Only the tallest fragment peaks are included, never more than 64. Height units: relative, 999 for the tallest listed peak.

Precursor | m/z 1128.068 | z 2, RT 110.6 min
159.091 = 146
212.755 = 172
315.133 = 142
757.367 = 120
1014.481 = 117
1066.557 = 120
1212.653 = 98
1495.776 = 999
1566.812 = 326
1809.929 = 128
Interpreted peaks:
m/z 1014.48: y(8)+
m/z 1495.78: y(13)+
m/z 1566.81: y(14)+ +A
m/z 1809.93: y(16)+ +GW
m/z 315.13: b(4)-H2O+
m/z 159.09: immonium W
Call: SSASIGWAPVSVVGYDYDLLR - uncertain, 60%

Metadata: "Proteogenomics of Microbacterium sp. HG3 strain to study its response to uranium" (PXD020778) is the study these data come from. The sample was obtained from Microbacterium sp. The proteins were cleaved with trypsin. Instrument for these spectra: Q Exactive HF.